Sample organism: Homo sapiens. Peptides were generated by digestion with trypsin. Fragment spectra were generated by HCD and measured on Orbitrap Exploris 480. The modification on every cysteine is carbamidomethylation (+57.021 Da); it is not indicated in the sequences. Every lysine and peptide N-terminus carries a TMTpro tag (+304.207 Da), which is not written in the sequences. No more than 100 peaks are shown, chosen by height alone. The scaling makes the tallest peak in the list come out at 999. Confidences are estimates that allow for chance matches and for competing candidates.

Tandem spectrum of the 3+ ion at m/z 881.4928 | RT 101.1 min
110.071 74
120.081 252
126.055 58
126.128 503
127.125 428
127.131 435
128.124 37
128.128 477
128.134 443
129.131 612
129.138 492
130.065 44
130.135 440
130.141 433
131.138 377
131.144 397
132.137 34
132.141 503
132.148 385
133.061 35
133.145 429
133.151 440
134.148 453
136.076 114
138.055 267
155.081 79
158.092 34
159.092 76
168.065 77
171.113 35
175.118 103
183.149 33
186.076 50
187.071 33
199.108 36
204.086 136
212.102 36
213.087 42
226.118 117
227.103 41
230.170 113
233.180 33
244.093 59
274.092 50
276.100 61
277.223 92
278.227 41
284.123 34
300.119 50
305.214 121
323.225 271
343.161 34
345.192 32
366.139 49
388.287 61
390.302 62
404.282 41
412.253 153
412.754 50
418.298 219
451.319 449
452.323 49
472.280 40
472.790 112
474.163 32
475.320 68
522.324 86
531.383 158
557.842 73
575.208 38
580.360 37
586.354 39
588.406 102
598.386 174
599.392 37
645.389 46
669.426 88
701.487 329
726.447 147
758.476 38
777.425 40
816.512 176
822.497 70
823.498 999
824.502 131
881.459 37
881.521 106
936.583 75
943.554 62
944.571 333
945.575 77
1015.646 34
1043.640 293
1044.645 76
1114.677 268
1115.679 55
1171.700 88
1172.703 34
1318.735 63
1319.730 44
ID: IIGLDQVAGM(ox)SETALPGAFK (confidence 0.99)
Formula: C106[13C]14H198N24[15N]4O35S; Theoretical neutral mass: 2641.4646 Da; Error: -3.0 ppm; Intensity explained: 81%; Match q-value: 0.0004; Species: Homo sapiens; Precursor neutral mass: 2641.457 Da
Fragment matches:
y5	823.50
tag reporter	129.13
tag reporter	126.13
tag reporter	132.14
tag reporter	129.14
tag reporter	128.13
tag reporter	134.15
y1	451.32
tag reporter	128.13
tag reporter	133.15
tag reporter	130.14
tag reporter	127.13
tag reporter	130.14
tag reporter	133.15
tag reporter	127.13
tag reporter	131.14
tag reporter	132.15
tag reporter	131.14
b6	944.57
b4	701.49
b7	1043.64
b8	1114.68
immonium F	120.08
b1	418.30
b5	816.51
y2	598.39
b2	531.38
y5++	412.25
y4	726.45
y5 M+1	824.50
tag ion	305.21
int(PGA)	226.12
b3	588.41
b9	1171.70
y3	669.43
int(PG)	155.08
b6 M+1	945.58
b7 M+1	1044.65
y6	936.58
b10	1318.74
a1	390.30
int(AGM(ox))	276.10
int(DQ)	244.09
b8 M+1	1115.68
y5++ M+1	412.75
y1 M+1	452.32
b10 M+1	1319.73
y2 M+1	599.39
tag reporter	128.12
int(IG)	171.11
a7	1015.65
int(DQV)	343.16
tag reporter	132.14
b9 M+1	1172.70